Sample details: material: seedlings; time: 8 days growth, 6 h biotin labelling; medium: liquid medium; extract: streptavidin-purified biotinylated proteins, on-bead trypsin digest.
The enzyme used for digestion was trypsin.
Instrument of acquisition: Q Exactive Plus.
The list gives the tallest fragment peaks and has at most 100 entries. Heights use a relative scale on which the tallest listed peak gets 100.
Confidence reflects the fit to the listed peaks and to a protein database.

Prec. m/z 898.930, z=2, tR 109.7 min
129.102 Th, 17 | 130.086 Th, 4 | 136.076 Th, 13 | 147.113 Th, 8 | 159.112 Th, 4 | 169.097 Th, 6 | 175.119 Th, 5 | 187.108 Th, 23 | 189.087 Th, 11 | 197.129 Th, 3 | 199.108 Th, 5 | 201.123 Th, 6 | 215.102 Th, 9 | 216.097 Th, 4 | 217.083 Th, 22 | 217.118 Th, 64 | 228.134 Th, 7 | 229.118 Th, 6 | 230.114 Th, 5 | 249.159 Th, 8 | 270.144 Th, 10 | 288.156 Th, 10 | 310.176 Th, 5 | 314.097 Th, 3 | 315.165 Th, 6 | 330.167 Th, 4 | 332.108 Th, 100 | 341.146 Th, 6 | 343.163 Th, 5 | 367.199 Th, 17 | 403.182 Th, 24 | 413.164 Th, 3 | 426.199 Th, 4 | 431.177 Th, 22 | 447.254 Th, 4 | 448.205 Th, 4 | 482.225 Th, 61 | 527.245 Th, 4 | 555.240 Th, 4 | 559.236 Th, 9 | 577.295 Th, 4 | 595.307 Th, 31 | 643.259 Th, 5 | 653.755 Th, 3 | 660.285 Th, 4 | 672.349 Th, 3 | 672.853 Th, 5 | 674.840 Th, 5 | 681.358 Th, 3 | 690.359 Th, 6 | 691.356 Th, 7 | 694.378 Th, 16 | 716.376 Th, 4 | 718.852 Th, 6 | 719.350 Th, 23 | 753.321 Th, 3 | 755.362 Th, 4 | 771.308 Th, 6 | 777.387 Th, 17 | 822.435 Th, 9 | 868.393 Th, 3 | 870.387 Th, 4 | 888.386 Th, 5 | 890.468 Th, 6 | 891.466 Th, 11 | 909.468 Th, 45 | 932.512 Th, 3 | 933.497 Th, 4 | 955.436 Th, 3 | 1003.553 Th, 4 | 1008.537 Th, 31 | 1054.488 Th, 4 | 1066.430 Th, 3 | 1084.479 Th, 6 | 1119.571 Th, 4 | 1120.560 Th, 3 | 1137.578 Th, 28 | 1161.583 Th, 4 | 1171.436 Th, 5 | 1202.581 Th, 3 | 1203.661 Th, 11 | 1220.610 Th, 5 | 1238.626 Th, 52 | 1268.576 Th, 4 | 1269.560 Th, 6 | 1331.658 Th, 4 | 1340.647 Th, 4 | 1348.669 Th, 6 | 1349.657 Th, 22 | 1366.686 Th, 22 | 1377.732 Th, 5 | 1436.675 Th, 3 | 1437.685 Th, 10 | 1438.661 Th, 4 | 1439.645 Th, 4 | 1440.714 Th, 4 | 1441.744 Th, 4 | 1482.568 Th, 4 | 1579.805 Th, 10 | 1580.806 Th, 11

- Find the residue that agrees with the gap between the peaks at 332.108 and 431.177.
  The observed gap, 99.069, agrees with the residue mass of valine (V), 99.068.

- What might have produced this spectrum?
  SEDVQTEVSQVLN(deam)GYK
Reliability: confident

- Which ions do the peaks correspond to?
  147.113 y1
310.176 y2
367.199 y3
482.225 y4
595.307 y5
694.378 y6
822.435 y7
909.468 y8
1008.537 y9
1137.578 y10
1238.626 y11
1366.686 y12
217.083 b2
332.108 b3
431.177 b4
559.236 b5
660.285 b6
888.386 b8
129.102 y1-H2O
130.086 y1-NH3
1119.571 y10-H2O
1120.560 y10-NH3
1220.610 y11-H2O
1348.669 y12-H2O
1349.657 y12-NH3
674.840 y12-H2O++
314.097 b3-H2O
413.164 b4-H2O
643.259 b6-NH3
771.308 b7-H2O
870.387 b8-H2O
189.087 a2
403.182 a4
159.112 int(VS-CO)
169.097 int(VS-H2O)
187.108 int(VS)
201.123 int(EV-CO)
215.102 int(DV)
216.097 int(SQ)
228.134 int(VQ)
229.118 int(EV)
230.114 int(QT)
315.165 int(VSQ)
330.167 int(TEV)
343.163 int(DVQ)
136.076 Imm-Y

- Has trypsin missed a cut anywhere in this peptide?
  No.